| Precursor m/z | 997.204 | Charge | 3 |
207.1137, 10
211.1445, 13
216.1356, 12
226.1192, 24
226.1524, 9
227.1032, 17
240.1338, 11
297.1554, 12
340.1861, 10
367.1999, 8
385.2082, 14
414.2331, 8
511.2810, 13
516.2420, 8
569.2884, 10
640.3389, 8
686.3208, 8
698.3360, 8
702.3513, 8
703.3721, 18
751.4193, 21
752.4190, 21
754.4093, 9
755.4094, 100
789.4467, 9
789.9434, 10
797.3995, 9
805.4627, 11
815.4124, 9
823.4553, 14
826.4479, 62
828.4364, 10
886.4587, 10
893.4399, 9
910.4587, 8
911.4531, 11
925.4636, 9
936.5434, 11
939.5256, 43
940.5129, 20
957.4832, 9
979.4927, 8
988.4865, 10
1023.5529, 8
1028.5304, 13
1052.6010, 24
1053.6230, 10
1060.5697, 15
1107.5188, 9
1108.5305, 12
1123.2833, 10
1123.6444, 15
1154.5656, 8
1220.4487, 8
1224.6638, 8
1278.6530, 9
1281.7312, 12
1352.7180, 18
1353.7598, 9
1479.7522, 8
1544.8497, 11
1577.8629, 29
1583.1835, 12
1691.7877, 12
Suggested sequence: TVESGLEVAAAPSVTPQAGTALLAPFPTQR(+10)
ID confidence: fairly confident, 90%
Modified residues: a heavy SILAC label on R30 | Formula: C126[13C]6H215N31[15N]4O43 | Calculated mass: 2988.5796 Da | Matched intensity: 50% | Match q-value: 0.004 | Source protein: Host cell factor 1 (HCFC1, P51610) | Residues: 1386-1415 | Protein's organism: Homo sapiens | Order not shown by the fragments: T1-V8, P12-T15, P16-A18, G19-T20, P25-F26, T28-R30
Fragment ions:
int(PQ) 226.1192
int(AAP) 240.1338
int(PQA) 297.1554
int(PSVT) 385.2082
y(3) 414.2331
y(4) 511.2810
b(6)-H2O 569.2884
y(5)-H2O 640.3389
b(7)-H2O 698.3360
y(6) 755.4094
y(15)^2 789.4467
y(15)^2+i 789.9434
b(8)-H2O 797.3995
b(8) 815.4124
y(7) 826.4479
b(9) 886.4587
y(8) 939.5256
b(10) 957.4832
b(11) 1028.5304
y(9) 1052.6010
y(10) 1123.6444
y(12) 1281.7312
y(15) 1577.8629

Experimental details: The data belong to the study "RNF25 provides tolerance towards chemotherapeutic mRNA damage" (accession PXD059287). The sample derives from Homo sapiens. The sample: strain: HAP1; material: cells; dose: 5 µM; time: 4 hours; extract: diGly (ubiquitin remnant) peptide enrichment. The protease here was trypsin. Recorded with HCD fragmentation (instrument: Q Exactive Plus).